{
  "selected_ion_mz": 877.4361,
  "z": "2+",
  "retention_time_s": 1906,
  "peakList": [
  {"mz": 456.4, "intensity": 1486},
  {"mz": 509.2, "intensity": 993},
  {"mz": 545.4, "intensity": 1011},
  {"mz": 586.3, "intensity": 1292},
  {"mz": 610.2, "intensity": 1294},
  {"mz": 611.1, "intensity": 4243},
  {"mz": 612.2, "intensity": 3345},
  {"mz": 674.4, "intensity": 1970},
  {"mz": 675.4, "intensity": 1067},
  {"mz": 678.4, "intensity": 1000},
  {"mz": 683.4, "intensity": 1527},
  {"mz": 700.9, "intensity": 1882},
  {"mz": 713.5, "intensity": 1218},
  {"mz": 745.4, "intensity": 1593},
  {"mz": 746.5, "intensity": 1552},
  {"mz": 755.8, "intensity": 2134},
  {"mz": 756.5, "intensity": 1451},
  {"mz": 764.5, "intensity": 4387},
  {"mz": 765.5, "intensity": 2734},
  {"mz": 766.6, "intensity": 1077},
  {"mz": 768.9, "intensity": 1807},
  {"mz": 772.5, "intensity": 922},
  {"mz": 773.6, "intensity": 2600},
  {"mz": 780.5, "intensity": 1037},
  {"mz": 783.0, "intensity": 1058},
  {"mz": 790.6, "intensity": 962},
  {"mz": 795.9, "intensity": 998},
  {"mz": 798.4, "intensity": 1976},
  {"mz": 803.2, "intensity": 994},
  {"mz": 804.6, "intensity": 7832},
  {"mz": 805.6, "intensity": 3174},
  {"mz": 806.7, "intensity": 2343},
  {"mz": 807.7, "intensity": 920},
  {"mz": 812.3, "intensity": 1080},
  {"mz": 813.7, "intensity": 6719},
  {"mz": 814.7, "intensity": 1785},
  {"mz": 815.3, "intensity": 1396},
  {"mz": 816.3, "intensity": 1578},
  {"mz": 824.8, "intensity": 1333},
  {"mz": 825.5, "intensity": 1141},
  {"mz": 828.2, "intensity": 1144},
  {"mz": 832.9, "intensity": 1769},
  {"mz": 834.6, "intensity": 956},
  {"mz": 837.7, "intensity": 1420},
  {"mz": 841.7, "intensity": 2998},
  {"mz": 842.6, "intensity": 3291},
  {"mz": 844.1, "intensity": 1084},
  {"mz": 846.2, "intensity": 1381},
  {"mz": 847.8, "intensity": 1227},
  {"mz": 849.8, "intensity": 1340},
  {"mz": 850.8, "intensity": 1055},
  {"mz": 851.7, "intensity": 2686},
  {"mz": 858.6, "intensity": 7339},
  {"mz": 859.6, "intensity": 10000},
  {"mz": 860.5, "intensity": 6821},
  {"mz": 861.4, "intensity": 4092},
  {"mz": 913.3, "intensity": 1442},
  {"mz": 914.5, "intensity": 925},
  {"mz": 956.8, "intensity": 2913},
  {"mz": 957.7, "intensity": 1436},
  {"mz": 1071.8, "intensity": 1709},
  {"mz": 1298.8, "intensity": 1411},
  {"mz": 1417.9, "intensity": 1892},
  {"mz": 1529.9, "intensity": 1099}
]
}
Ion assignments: 456.4 is y4, 713.5 is y6, 841.7 is y7, 956.8 is y8, 1071.8 is y9, 1417.9 is y12, 773.6 is y13 2+, 683.4 is b6, 798.4 is b7, 913.3 is b8, 1298.8 is b11, 804.6 is b14 2+, 764.5 is y13-H2O 2+, 914.5 is b8 isotope, 957.7 is y8 isotope
Possible peptides:
#1 AHQC(+71.04)GDDDKTRPLVK	70%
Observed mass: 1752.858 Da

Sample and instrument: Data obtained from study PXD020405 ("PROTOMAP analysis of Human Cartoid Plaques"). Material from Homo sapiens was analysed. Recorded for this sample: material: carotid atherosclerotic plaque tissue; clinical group: carotid atherosclerosis; method: SDS-PAGE in-gel tryptic digest, label-free LC-MS/MS; fraction: gel band 21. enzyme=trypsin. Method used for fragmentation: CID. Fragment m/z values are accurate only to about 0.5.